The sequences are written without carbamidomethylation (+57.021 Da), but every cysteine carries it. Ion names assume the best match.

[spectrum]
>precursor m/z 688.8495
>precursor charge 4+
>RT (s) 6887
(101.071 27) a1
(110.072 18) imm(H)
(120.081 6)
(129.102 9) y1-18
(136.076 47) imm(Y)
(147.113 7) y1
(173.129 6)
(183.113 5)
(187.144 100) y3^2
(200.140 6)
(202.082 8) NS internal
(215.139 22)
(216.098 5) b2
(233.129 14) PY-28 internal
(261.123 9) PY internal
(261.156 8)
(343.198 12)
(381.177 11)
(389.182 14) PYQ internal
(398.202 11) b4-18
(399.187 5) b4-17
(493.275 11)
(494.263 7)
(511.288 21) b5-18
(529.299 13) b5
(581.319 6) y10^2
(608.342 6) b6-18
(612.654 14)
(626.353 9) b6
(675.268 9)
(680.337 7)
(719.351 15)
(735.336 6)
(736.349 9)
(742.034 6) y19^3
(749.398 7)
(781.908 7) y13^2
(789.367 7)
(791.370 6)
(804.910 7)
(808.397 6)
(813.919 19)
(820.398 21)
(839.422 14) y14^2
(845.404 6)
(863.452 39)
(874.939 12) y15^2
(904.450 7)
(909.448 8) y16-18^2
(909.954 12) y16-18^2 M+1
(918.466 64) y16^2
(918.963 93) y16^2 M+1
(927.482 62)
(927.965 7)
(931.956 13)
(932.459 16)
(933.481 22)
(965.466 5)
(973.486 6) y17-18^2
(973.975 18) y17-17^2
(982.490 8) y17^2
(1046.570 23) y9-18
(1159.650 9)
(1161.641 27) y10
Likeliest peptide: QSLSLPYQSADTYHPQNSPQHLLK, probability 90%
PTMs: none
Monoisotopic mass: 2751.3616 Da
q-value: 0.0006
Protein: non-specific serine/threonine protein kinase (SIK3, A0A8V1A7E9)
Position in protein: 1069-1092
Organism: Gallus gallus

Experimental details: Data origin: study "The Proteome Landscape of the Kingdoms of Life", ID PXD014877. Sample conditions: organism: Gallus gallus; fraction: high-pH fraction 7. enzyme=trypsin. These are HCD spectra acquired on Q Exactive.